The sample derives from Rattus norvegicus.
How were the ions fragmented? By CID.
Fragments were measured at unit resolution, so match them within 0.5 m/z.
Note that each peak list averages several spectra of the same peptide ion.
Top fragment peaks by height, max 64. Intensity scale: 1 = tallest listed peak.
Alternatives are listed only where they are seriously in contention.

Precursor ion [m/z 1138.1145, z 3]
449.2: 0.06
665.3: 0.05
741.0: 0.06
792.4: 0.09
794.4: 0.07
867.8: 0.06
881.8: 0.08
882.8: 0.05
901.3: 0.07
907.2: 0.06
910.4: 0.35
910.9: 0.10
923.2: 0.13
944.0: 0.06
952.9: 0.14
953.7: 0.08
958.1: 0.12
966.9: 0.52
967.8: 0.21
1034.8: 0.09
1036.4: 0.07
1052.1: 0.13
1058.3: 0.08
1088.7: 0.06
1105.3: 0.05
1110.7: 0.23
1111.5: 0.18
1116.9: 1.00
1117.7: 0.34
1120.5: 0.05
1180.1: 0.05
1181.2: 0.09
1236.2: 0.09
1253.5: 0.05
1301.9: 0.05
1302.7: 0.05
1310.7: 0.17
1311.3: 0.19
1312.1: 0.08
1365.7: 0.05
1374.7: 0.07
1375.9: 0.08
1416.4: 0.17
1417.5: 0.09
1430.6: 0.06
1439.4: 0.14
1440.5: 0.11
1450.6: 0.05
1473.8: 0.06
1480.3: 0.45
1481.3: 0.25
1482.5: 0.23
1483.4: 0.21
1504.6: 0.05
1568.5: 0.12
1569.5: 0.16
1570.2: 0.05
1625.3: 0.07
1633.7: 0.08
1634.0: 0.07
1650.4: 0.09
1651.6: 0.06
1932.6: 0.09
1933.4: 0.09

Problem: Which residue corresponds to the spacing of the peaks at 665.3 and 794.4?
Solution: The gap amounts to 129.1; the matching residue is glutamate (E) at residue mass 129.0.

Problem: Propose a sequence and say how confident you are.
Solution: Q[-17.0265]EAHSEEEEEEEEGHGLPM[+15.9949]SLEDEEEEEK
Confidence: 0.99
Alternative assignments: n/a

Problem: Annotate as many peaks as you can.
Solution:
y6 792.4
y7 +D 907.2
y8 +E 1036.4
y12 1480.3
y12++ 741.0
y14 +GL 1650.4
y19++ 1116.9
y23++ 1374.7
y27+++ 1058.3
b4 449.2
b6 +SE 665.3
b7 +E 794.4
b8 +E 923.2
b12 1439.4
b13 +E 1568.5
b15++ +GH 881.8
b16++ +G 910.4
b17 +L 1932.6
b17++ 966.9
b19++ +PM[+15.9949] 1088.7
b22++ +SLE 1253.5
b23++ +D 1311.3
b24++ +E 1375.9
b26++ +EE 1504.6
b27++ +E 1569.5
b28++ +E 1633.7
b16-H2O++ 901.3
b21-H2O++ 1180.1
b17-H2O++ or b17-NH3++ 958.1
y18++ or b9 1052.1
b10 or y20++ 1181.2
y10 or y21-H2O++ 1236.2
b12 isotope 1440.5
y12 isotope 1481.3
y14 isotope 1651.6
b17 isotope 1933.4

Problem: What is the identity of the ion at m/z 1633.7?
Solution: mz=1633.7; ion=b28++; description=the first 28 residues (QEAHSEEEEEEEEGHGLPMSLEDEEEEE), charge 2+